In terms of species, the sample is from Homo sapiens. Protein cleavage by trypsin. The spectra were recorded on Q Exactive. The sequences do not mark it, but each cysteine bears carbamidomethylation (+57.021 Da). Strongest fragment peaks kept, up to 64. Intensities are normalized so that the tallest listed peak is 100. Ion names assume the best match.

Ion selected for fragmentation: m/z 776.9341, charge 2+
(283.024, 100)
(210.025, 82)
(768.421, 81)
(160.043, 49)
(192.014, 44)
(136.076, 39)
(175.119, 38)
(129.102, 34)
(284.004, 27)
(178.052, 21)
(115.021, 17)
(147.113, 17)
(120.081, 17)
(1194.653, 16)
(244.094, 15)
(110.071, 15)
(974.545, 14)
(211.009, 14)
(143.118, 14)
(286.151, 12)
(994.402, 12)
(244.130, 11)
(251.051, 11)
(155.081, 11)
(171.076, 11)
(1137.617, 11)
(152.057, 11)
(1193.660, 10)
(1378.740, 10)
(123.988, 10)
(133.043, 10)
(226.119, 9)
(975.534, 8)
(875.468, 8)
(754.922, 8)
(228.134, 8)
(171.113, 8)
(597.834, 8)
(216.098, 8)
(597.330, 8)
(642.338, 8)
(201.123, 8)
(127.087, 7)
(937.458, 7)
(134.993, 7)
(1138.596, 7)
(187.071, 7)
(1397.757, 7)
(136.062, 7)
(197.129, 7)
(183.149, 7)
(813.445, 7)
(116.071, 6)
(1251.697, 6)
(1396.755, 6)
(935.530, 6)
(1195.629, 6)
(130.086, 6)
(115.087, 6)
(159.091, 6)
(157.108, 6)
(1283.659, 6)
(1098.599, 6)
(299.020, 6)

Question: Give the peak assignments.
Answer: [(175.119, "y1 +R"), (935.530, "y8"), (1098.599, "y9 +Y"), (1283.659, "y11 +NA"), (642.338, "y11(2+)"), (1396.755, "y12 +L"), (875.468, "b8"), (974.545, "b9 +V"), (1137.617, "b10 +Y"), (1378.740, "b12 +LQ"), (157.108, "y1-18"), (286.151, "y2-17"), (768.421, "precursor-17(2+)"), (136.076, "immonium Y"), (1397.757, "y12 iso1")]

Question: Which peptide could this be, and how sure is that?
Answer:
* RLNAYTGVVYLQR 99%